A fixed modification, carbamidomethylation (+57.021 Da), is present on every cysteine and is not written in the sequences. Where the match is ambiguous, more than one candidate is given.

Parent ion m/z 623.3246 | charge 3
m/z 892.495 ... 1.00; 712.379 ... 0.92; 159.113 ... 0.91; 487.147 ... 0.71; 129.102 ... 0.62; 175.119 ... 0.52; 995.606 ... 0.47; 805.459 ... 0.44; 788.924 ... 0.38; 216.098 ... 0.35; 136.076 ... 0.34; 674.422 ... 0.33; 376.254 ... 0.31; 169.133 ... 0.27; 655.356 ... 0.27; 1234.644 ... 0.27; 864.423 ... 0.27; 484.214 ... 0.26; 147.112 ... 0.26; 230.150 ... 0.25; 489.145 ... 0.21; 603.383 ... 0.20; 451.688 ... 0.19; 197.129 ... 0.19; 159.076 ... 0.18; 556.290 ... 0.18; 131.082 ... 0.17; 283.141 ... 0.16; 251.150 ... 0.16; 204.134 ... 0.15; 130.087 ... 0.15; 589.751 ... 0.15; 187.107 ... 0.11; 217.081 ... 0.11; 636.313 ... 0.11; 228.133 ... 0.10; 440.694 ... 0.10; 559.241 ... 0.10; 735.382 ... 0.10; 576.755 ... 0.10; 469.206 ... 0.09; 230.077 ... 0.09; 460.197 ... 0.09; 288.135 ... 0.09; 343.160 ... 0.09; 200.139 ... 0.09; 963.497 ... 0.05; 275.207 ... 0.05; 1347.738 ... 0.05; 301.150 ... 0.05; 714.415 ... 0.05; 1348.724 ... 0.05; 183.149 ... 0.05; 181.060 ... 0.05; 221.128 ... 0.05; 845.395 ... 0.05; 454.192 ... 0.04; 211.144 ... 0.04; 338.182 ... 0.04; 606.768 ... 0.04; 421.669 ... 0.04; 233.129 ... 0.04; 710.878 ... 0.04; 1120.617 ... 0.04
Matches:
1. GTFSQLDNLSMANITKK 99%
PTMs: none; Molecular formula: C80H134N22O27S; Calculated mass: 1866.9509 Da; Share of listed intensity explained: 31%; Backbone bonds with an ion: 10 of 16; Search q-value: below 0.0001; Source protein: Hyperosmolality-gated Ca2+ permeable channel 3.1 (OSCA3.1, Q9C8G5); Protein positions: 129-145; Protein's organism: Arabidopsis thaliana; Neutral mass: 1866.952 Da; Stretches of unproven order: G1-T2, F3-Q5, D7-L9, N13-I14
Peak annotations: y1-18 129.102; y1-17 130.087; a2 131.082; y1 147.112; b2 159.076; y2 275.207; b3-18 288.135; internal-LDN 343.160; y3 376.254; y5 603.383; y6 674.422; y7 805.459; y8 892.495; y11 1234.644; y12 1347.738

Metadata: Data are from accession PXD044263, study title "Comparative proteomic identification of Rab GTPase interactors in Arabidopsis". Sample species: Arabidopsis thaliana. Sample conditions: strain: Col-0; material: roots; treatment: naphthyl acetic acid; dose: 5 µM; time: 3 days after treatment (17 days growth); medium: 0.3x Murashige and Skoog, 1% sucrose, liquid; extract: anti-GFP co-immunoprecipitation of crosslinked microsomes. The sample was digested using trypsin. Run on Q Exactive.